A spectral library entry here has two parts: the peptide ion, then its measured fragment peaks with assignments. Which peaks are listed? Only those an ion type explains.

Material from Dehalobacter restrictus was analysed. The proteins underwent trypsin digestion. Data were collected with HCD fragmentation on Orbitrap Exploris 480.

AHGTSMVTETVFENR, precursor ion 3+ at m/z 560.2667
MZ 110.071 INT 8 imm(H)
MZ 120.081 INT 21 imm(F)
MZ 173.128 INT 10 internal VT-CO
MZ 175.119 INT 15 y_1
MZ 181.108 INT 4 a_2
MZ 183.113 INT 5 internal VT-H2O
MZ 201.124 INT 6 internal VT
MZ 203.103 INT 8 internal TE-CO
MZ 209.103 INT 17 b_2
MZ 213.087 INT 9 internal TE-H2O
MZ 231.098 INT 11 internal TE
MZ 266.125 INT 4 b_3
MZ 272.136 INT 7 y_2-NH3
MZ 277.119 INT 4 internal FE
MZ 283.141 INT 3 y_4(2+)
MZ 289.162 INT 24 y_2
MZ 314.135 INT 9 internal TET-H2O
MZ 332.146 INT 3 internal TET
MZ 367.173 INT 5 b_4
MZ 384.178 INT 5 b_8-H2O(2+)
MZ 393.185 INT 4 b_8(2+)
MZ 401.179 INT 3 y_3-NH3
MZ 418.206 INT 18 y_3
MZ 436.193 INT 8 b_5-H2O
MZ 448.699 INT 3 b_9-H2O(2+)
MZ 454.204 INT 9 b_5
MZ 499.223 INT 3 b_10-H2O(2+)
MZ 548.246 INT 7 y_4-NH3
MZ 557.249 INT 5 a_6
MZ 565.272 INT 100 y_4
MZ 567.232 INT 15 b_6-H2O
MZ 585.244 INT 44 b_6
MZ 656.316 INT 7 a_7
MZ 664.341 INT 38 y_5
MZ 684.313 INT 37 b_7
MZ 747.379 INT 3 y_6-H2O
MZ 765.388 INT 44 y_6
MZ 767.344 INT 16 b_8-H2O
MZ 785.360 INT 8 b_8
MZ 876.420 INT 7 y_7-H2O
MZ 894.431 INT 18 y_7
MZ 896.389 INT 4 b_9-H2O
MZ 914.402 INT 8 b_9
MZ 977.469 INT 9 y_8-H2O
MZ 995.479 INT 17 y_8
MZ 997.439 INT 11 b_10-H2O
MZ 1015.447 INT 5 b_10
Conf.: secure

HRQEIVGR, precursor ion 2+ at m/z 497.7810
MZ 110.071 INT 44 imm(H)
MZ 112.087 INT 13 imm(R-NH3)
MZ 157.109 INT 3 y_1-H2O
MZ 158.092 INT 12 y_1-NH3
MZ 175.119 INT 38 y_1
MZ 215.114 INT 10 y_2-NH3
MZ 232.141 INT 7 y_2
MZ 276.138 INT 10 b_4(2+)
MZ 277.141 INT 25 b_2-NH3
MZ 294.168 INT 16 b_2
MZ 314.182 INT 5 y_3-NH3
MZ 331.209 INT 5 y_3
MZ 332.680 INT 13 b_5(2+)
MZ 382.214 INT 10 b_6(2+)
MZ 410.724 INT 4 b_7(2+)
MZ 429.251 INT 17 y_7(2+)
MZ 444.293 INT 19 y_4
MZ 488.776 INT 7 prec-H2O(2+)
MZ 489.267 INT 100 prec-NH3(2+)
MZ 523.274 INT 5 a_4
MZ 534.241 INT 5 b_4-NH3
MZ 551.268 INT 23 b_4
MZ 573.335 INT 10 y_5
MZ 636.356 INT 4 a_5
MZ 647.326 INT 4 b_5-NH3
MZ 664.352 INT 16 b_5
MZ 683.384 INT 6 y_6-H2O
MZ 684.368 INT 8 y_6-NH3
MZ 701.394 INT 52 y_6
MZ 735.423 INT 5 a_6
MZ 763.420 INT 12 b_6
MZ 792.446 INT 4 a_7
MZ 820.442 INT 18 b_7
MZ 840.468 INT 19 y_7-NH3
Conf.: secure

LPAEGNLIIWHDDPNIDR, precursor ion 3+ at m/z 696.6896
MZ 110.071 INT 54 imm(H)
MZ 159.092 INT 27 imm(W)
MZ 175.119 INT 50 y_1
MZ 183.149 INT 27 a_2
MZ 211.144 INT 22 b_2
MZ 285.156 INT 15 internal GNL
MZ 298.141 INT 13 internal PAE
MZ 491.223 INT 23 y_8(2+)
MZ 582.288 INT 16 b_6
MZ 584.261 INT 13 y_9(2+)
MZ 614.325 INT 100 y_5
MZ 658.993 INT 26 y_17(3+)
MZ 729.352 INT 22 y_6
MZ 786.391 INT 12 b_14(2+)
MZ 839.423 INT 13 y_14(2+)
MZ 844.377 INT 24 y_7
MZ 939.464 INT 13 y_16(2+)
MZ 939.962 INT 20 y_16(2+)+i
MZ 981.438 INT 37 y_8
MZ 1167.517 INT 43 y_9
MZ 1280.603 INT 26 y_10
Conf.: secure

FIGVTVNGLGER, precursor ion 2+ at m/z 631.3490
MZ 120.081 INT 44 imm(F)
MZ 129.102 INT 8 internal GV-CO
MZ 157.097 INT 2 internal GV
MZ 171.113 INT 2 internal IG
MZ 173.128 INT 3 internal VT-CO
MZ 175.119 INT 8 y_1
MZ 201.124 INT 3 internal VT
MZ 233.165 INT 69 a_2
MZ 240.135 INT 3 internal GVT-H2O
MZ 258.145 INT 3 internal GVT
MZ 261.160 INT 21 b_2
MZ 270.182 INT 1 internal IGV
MZ 304.163 INT 1 y_2
MZ 318.181 INT 23 b_3
MZ 344.156 INT 2 y_3-NH3
MZ 361.183 INT 3 y_3
MZ 389.255 INT 5 a_4
MZ 417.250 INT 1 b_4
MZ 474.266 INT 1 y_4
MZ 500.286 INT 1 b_5-H2O
MZ 531.288 INT 7 y_5
MZ 628.305 INT 3 y_6-NH3
MZ 645.331 INT 22 y_6
MZ 744.399 INT 17 y_7
MZ 771.401 INT 1 b_8-NH3
MZ 827.436 INT 1 y_8-H2O
MZ 828.422 INT 3 y_8-NH3
MZ 845.447 INT 61 y_8
MZ 944.516 INT 8 y_9
MZ 983.525 INT 3 y_10-H2O
MZ 984.513 INT 5 y_10-NH3
MZ 1001.537 INT 100 y_10
MZ 1114.621 INT 3 y_11
Conf.: secure

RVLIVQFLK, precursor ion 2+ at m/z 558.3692
MZ 120.081 INT 100 imm(F)
MZ 129.102 INT 23 y_1-H2O
MZ 130.086 INT 18 y_1-NH3
MZ 147.113 INT 31 y_1
MZ 185.165 INT 9 internal VL-CO
MZ 199.181 INT 4 internal LI-CO
MZ 213.160 INT 6 internal VL
MZ 227.176 INT 5 internal LI
MZ 228.134 INT 3 internal VQ
MZ 233.165 INT 4 b_4-NH3(2+)
MZ 260.197 INT 14 y_2
MZ 291.210 INT 6 b_5(2+)
MZ 355.240 INT 5 b_6(2+)
MZ 407.265 INT 6 y_3
MZ 482.345 INT 16 b_4
MZ 518.295 INT 3 y_4-NH3
MZ 549.856 INT 4 prec-NH3(2+)
MZ 553.418 INT 4 a_5
MZ 581.413 INT 24 b_5
MZ 681.477 INT 5 a_6
MZ 692.446 INT 3 b_6-NH3
MZ 709.471 INT 46 b_6
MZ 828.545 INT 27 a_7
MZ 839.512 INT 3 b_7-NH3
MZ 856.540 INT 35 b_7
MZ 941.629 INT 17 a_8
MZ 969.623 INT 14 b_8
Conf.: secure